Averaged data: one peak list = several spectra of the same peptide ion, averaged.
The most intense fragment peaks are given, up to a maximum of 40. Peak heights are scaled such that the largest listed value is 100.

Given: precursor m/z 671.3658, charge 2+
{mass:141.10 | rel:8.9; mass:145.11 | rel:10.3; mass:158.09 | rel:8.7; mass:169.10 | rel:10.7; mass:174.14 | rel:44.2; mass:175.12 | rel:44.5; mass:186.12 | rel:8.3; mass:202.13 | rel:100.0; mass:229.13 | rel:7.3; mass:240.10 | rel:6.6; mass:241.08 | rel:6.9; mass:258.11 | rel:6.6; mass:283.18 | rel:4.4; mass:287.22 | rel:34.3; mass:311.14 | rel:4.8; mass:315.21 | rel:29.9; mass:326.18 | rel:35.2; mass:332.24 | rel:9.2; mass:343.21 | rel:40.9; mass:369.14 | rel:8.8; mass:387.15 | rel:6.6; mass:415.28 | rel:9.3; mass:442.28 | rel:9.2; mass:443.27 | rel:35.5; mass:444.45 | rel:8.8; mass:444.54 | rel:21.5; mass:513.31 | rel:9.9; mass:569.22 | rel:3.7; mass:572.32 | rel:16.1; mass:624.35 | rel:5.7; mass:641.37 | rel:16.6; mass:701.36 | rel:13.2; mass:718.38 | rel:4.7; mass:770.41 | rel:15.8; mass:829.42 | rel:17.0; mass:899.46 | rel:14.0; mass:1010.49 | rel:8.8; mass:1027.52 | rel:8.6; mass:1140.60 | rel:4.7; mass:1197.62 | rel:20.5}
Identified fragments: 175.12 -> y1 +R | 343.21 -> y3 +PA | 442.28 -> y4 +V | 513.31 -> y5 +A | 641.37 -> y6 +Q | 770.41 -> y7 +E | 899.46 -> y8 +E | 1027.52 -> y9 +Q | 1140.60 -> y10 +I | 202.13 -> b1 +[iTRAQ4plex]-G | 315.21 -> b2 +I | 443.27 -> b3 +Q | 572.32 -> b4 +E | 701.36 -> b5 +E | 829.42 -> b6 +Q | 158.09 -> y1-NH3 | 229.13 -> y2-NH3 | 326.18 -> y3-NH3 | 624.35 -> y6-NH3 | 1010.49 -> y9-NH3 | 174.14 -> a1 | 287.22 -> a2 | 415.28 -> a3 | 141.10 -> int. PA-CO | 169.10 -> int. PA | 240.10 -> int. QE-H2O | 258.11 -> int. QE | 369.14 -> int. QEE-H2O | 387.15 -> int. QEE | 145.11 -> whole tag
Proposed sequence: [iTRAQ4plex]-GIQEEQAVPAR
Assignment confidence: near certain, 99%
Backbone bonds with an ion: 9 of 10 | From protein: DNA-directed RNA polymerase subunit beta (rpoB, P50546) | Order not shown by the fragments: P9-A10

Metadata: The biological source of the sample is Arabidopsis thaliana. Precursors were fragmented using HCD.